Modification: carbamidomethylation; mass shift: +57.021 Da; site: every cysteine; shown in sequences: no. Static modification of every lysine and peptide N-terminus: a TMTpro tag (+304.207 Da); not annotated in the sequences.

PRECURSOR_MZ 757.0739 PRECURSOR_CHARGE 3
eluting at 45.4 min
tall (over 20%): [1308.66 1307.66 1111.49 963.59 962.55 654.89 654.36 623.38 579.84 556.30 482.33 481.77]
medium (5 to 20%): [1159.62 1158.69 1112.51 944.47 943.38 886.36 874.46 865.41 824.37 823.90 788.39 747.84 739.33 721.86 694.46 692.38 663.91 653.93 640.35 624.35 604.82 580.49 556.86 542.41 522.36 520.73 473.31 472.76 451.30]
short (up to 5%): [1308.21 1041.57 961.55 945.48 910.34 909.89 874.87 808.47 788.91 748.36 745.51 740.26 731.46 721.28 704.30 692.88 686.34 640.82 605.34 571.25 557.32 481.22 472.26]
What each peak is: 451.30 is y1 +K; 522.36 is y2 +A; 623.38 is y3 +T; 694.46 is y4 +A; 808.47 is y5 +N; 962.55 is y7 +PG; 481.77 is y7 2+; 1158.69 is y9 +PV; 579.84 is y9 2+; 663.91 is y11 2+ +PA; 692.38 is y12 2+ +G; 686.34 is b3 +HDE; 886.36 is b5 +AE; 943.38 is b6 +G; 472.26 is b6 2+; 520.73 is b7 2+ +P; 1111.49 is b8 +A; 556.30 is b8 2+; 604.82 is b9 2+ +P; 1307.66 is b10 +V; 654.36 is b10 2+; 731.46 is b12 2+ +PG; 788.39 is b13 2+ +N; 823.90 is b14 2+ +A; 874.46 is b15 2+ +T; 909.89 is b16 2+ +A; 944.47 is y7-H2O; 739.33 is b4-H2O; 624.35 is y3 13C; 740.26 is b4-H2O 13C; 963.59 is y7 13C; 1112.51 is b8 13C; 1159.62 is y9 13C
Leading candidate: HDEAEGPAPVPGNATAK 0.99
Chemical formula: C86[13C]14H159N23[15N]4O32; Error: +0.1 ppm; Bonds covered: 12 of 16; Source protein: Zn-dependent protease (KY5_1454c, A0A291Q4D7); Protein positions: 60-76; Order not fixed by the main ion series: H1-E3, A4-E5, P11-G12

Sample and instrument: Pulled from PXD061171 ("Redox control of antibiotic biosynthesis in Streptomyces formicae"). Organism: Streptomyces formicae. Experimental condition: material: whole-cell biomass; medium: SFM agar; time: 5 days growth. The protein sample was treated with trypsin for digestion. Instrument and fragmentation method: Orbitrap Eclipse, CID. The fragment scans are low resolution (about ±0.5 m/z).